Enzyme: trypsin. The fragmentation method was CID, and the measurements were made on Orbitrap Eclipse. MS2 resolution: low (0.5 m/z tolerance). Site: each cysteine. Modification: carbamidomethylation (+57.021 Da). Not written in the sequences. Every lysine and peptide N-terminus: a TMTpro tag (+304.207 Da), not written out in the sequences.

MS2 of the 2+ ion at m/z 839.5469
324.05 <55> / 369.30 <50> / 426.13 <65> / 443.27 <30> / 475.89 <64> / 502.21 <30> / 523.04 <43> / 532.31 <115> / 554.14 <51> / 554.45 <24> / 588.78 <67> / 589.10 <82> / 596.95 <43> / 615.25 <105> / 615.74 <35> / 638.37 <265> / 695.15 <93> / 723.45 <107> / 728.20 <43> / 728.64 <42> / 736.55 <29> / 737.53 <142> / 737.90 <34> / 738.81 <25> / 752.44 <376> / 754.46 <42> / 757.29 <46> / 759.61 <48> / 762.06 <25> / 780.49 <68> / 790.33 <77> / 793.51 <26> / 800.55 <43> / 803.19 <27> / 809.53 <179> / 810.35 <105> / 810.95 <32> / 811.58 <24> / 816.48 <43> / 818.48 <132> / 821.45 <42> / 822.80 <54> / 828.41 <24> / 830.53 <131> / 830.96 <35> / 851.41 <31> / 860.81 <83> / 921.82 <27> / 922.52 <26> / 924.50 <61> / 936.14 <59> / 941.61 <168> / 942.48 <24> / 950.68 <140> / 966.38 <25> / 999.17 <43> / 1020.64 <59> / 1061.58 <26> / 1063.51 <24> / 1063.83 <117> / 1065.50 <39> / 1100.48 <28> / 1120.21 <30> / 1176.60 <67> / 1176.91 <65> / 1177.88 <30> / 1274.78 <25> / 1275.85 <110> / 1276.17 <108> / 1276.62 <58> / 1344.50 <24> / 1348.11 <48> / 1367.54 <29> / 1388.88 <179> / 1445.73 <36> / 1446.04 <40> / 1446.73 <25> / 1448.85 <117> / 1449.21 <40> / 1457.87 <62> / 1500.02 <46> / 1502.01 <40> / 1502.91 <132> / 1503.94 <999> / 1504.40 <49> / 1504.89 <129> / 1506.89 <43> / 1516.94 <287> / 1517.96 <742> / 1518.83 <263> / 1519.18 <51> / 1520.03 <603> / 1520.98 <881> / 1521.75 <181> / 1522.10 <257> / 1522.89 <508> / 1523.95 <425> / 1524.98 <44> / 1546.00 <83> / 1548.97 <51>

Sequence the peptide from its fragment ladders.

For the precursor at m/z 839.5469 in charge state 2+, the neutral mass is 1677.079 Da.

Reading from the C-terminal end, the y series starts at water plus a proton (19.018):
y(n) 502.21: +483.19 = a gap, not read here
y(n) 615.25: +113.04 = L/I
y(n) 941.61: +326.36 = maybe Y + Y
Mass difference, last y ion to MH+: 736.48 = K(+304.21) with the terminal +304.21

Reading from the N-terminal end, the b series starts at a proton (1.007):
b1 737.53: +736.52 = K(+304.21) with the terminal +304.21
b3 950.68: +213.15 = perhaps G + R, or N + V (order unknown)
b4 1063.83: +113.15 = L/I
b5 1176.91: +113.08 = L/I
b6 1275.85: +98.94 = V
b7 1388.88: +113.03 = L/I
b8 1503.94: +115.06 = D
What remains between the final b ion and the whole peptide (MH+, less water)? 156.14 = R

Putting the steps together: K(213.15 Da)LLVLDR. This is not a full sequence. L = Leu or Ile.

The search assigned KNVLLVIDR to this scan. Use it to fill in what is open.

The gap of 213.15 is NV, calculated 213.111.
The peptide's calculated mass is 1677.080 Da.

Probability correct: 0.99
Annotated peaks:
y4: 502.21
b4^2+: 532.31
b5^2+: 589.10
y5: 615.25
b6^2+: 638.37
b7^2+: 695.15
b1: 737.53
b8^2+: 752.44
y7-H2O: 809.53
y7-H2O iso1: 810.35
parent-H2O^2+: 830.53
y8: 941.61
y8 iso1: 942.48
b3: 950.68
b4: 1063.83
b5: 1176.91
b5 iso1: 1177.88
b6: 1275.85
b7: 1388.88
b8: 1503.94